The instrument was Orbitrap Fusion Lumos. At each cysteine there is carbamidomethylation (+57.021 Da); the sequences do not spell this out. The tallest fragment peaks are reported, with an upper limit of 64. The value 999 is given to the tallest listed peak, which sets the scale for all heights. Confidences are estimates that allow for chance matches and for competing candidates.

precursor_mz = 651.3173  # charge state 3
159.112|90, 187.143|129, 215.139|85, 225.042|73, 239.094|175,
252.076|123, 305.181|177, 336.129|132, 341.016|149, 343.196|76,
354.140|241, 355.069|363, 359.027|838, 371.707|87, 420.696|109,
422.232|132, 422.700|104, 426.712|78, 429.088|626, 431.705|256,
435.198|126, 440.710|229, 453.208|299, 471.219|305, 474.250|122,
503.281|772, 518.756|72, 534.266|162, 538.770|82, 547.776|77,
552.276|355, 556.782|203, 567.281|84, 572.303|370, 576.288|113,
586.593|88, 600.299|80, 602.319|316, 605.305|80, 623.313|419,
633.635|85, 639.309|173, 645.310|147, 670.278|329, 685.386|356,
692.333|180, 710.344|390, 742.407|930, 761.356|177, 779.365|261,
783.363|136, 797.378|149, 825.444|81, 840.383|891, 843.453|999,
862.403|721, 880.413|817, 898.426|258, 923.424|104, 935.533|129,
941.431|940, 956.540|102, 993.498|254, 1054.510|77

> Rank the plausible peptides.
ESHVVASSTLTGIS[Phospho]PTSAK, confident

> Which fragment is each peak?
187.14 → int(TL-CO)
215.14 → int(TL)
305.18 → y3
336.13 → b3-H2O
343.20 → y7-H3PO4++
354.14 → b3
371.71 → y8-H3PO4++
420.70 → y8++
422.23 → y9-H3PO4++
435.20 → b4-H2O
440.71 → b9-H2O++
453.21 → b4
471.22 → y9++
503.28 → y5
518.76 → y10-H2O++
534.27 → b5-H2O
547.78 → b11-H2O++
552.28 → b5
556.78 → b11++
572.30 → y6-H3PO4
576.29 → b12-H2O++
605.31 → b6-H2O
623.31 → b6
645.31 → precursor-H2O+++
670.28 → y6
685.39 → y7-H3PO4
692.33 → b7-H2O
710.34 → b7
742.41 → y8-H3PO4
779.37 → b8-H2O
783.36 → y7
797.38 → b8
840.38 → y8
843.45 → y9-H3PO4
880.41 → b9-H2O
898.43 → b9
923.42 → y9-H2O
941.43 → y9
956.54 → y10-H3PO4
993.50 → b10-H2O
1054.51 → y10

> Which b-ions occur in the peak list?
b3, b4, b5, b6, b7, b8, b9 and b11.

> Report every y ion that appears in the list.
y3, y5, y6, y7, y8, y9 and y10.

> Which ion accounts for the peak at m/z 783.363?
For m/z 783.363, the assignment is y7: the last 7 residues (ISPTSAK), charge 1+.